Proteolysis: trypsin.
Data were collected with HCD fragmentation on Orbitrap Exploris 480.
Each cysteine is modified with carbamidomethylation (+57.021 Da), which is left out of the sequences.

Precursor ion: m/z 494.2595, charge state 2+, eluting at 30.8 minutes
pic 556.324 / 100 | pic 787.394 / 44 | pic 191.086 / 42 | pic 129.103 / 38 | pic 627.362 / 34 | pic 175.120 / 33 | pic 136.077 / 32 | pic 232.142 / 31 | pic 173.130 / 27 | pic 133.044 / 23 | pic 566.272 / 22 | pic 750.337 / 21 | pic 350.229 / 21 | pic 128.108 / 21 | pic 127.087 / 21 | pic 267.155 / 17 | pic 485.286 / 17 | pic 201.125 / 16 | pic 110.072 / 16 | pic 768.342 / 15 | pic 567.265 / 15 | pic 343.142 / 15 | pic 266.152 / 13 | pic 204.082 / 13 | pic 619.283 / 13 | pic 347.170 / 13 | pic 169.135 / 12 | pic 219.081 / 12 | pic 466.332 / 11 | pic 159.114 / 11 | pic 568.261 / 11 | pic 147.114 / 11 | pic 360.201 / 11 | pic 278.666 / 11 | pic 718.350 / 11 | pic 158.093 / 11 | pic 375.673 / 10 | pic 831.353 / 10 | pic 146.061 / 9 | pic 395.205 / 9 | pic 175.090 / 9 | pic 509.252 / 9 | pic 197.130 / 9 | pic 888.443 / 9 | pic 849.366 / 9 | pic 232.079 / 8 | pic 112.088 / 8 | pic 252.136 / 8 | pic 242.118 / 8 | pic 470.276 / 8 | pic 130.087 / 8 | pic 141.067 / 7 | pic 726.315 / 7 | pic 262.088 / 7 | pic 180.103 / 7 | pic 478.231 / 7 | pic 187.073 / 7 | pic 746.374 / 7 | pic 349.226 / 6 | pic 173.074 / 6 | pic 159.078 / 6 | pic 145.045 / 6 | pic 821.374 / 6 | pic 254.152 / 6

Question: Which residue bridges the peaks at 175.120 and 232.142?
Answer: Observed 57.022, residue mass 57.021, matched to glycine (G).

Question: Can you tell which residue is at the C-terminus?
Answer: R, that is, arginine.

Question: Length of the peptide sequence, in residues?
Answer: Residue count: 10.

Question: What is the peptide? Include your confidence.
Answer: VTCAPVAGGR
Est. probability: 99%

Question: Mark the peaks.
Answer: 112.088: immonium R-NH3 | 133.044: immonium C(cam) | 158.093: y1-NH3 | 173.130: a2 | 175.120: y1 | 201.125: b2 | 232.142: y2 | 278.666: y6²⁺ | 343.142: b3-H2O | 360.201: y4 | 556.324: y6 | 627.362: y7 | 787.394: y8 | 888.443: y9

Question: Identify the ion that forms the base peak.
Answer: mz=556.324; ion=y6; description=the last 6 residues (PVAGGR), charge 1+

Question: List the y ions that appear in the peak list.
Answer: y1, y2, y4, y6, y7, y8 and y9.

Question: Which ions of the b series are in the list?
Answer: b2.

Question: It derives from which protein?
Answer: Winged helix-turn-helix domain-containing protein (A0A8R2AKZ9), residues 487 to 496; the same sequence is also encoded elsewhere (other genes: 1).